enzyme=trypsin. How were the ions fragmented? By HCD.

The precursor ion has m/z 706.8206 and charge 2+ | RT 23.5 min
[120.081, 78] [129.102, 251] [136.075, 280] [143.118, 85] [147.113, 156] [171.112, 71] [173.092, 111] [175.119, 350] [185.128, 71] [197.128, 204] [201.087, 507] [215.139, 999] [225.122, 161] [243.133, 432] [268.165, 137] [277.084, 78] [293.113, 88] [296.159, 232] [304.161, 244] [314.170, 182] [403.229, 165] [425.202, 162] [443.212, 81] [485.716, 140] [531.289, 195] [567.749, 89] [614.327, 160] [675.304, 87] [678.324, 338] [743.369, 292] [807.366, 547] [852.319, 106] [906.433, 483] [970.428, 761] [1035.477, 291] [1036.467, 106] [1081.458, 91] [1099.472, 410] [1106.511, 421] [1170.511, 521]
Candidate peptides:
- ELAEYEM(+15.99)QVER	99%
Precursor mass error: -1.6 ppm
Share of listed intensity explained: 87%
Backbone bonds with an ion: 9 of 10
Neutral mass: 1411.627 Da
What each peak is: 136.075 [immonium Y] | 173.092 [int(AE-CO)] | 175.119 [y1] | 185.128 [int(LA)] | 201.087 [int(AE)] | 215.139 [a2] | 225.122 [b2-H2O] | 243.133 [b2] | 277.084 [int(EM(+15.99))] | 293.113 [int(EY)] | 296.159 [b3-H2O] | 304.161 [y2] | 314.170 [b3] | 403.229 [y3] | 425.202 [b4-H2O] | 443.212 [b4] | 485.716 [y7++] | 531.289 [y4] | 614.327 [y5-CH4SO] | 678.324 [y5] | 743.369 [y6-CH4SO] | 807.366 [y6] | 906.433 [y7-CH4SO] | 970.428 [y7] | 1035.477 [y8-CH4SO] | 1081.458 [y8-H2O] | 1099.472 [y8] | 1106.511 [y9-CH4SO] | 1170.511 [y9]